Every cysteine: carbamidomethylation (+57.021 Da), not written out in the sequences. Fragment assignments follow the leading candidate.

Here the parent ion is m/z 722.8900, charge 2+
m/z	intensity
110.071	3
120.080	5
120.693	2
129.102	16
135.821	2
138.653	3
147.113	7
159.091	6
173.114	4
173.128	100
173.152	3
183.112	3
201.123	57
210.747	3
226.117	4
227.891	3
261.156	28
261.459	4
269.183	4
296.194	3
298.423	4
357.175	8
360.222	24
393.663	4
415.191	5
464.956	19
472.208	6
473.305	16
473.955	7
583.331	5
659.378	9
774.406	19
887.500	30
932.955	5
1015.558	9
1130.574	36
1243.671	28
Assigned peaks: 173.13 a2, 201.12 b2, 1130.57 y9, 887.50 y7, 261.16 y2, 1243.67 y10, 360.22 y3, 774.41 y6, 129.10 y1-H2O, 473.31 y4, 659.38 y5, 1015.56 y8, 357.18 LDQ internal, 147.11 y1, 159.09 immonium W, 296.19 b3-H2O, 183.11 b2-H2O
Assignment: SILDQLDWIVNK selected as M+1 (fairly confident)
Modified residues: none | Chemical formula: C66H106N16O20 | Theoretical neutral mass: 1442.7769 Da | From protein: Origin recognition complex subunit 2 (ORC2, Q13416) | Residues: 368-379 | Organism: Homo sapiens | Order not shown by the fragments: S1-I2

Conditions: Sample species: Homo sapiens. Proteins were digested with trypsin. How were the ions fragmented? By HCD.